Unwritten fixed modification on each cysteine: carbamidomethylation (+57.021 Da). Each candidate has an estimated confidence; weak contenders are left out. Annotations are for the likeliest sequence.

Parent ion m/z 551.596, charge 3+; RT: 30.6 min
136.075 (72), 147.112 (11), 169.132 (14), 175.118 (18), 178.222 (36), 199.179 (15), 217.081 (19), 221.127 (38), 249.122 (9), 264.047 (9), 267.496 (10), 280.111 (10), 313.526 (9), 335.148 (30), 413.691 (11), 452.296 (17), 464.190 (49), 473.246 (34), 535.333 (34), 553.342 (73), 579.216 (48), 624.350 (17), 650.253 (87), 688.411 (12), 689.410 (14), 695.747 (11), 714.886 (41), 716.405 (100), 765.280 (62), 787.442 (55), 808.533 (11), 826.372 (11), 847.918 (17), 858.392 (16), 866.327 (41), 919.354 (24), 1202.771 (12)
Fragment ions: y1 +R 175.118 | y2 +C 335.148 | y3 +E 464.190 | y4 +D 579.216 | y5 +A 650.253 | y6 +D 765.280 | y7 +T 866.327 | b4 452.296 | b5 +T 553.342 | b6 +Y 716.405 | b7 +A 787.442 | y8-H2O 919.354 | b5-H2O 535.333 | a6 688.411 | int(TD) 217.081 | immonium Y 136.075
Sequence: (+26)-RVVATYATDADECR
Chance of being right: 85%
PTMs: an acetaldehyde adduct on the N-terminus; Calculated mass: 1651.7624 Da; Cleavages seen: 10 of 13; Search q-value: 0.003; Taxon: Mycolicibacterium smegmatis; Measured neutral mass: 1651.766 Da; Order not fixed by the main ion series: R1-A4

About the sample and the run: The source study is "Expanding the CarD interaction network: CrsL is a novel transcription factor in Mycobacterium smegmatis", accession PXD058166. Sample from Mycolicibacterium smegmatis. Sample details: material: cells; genotype: CarD-FLAG; treatment: anhydrotetracycline induction; dose: 1 ng/mL anhydrotetracycline; time: exponential phase (6 h); medium: Middlebrook 7H9 with 0.2% glycerol and 0.05% Tween 80; extract: anti-FLAG immunoprecipitation eluate. Proteins were digested with trypsin. Data were collected with HCD fragmentation on Orbitrap Fusion Lumos.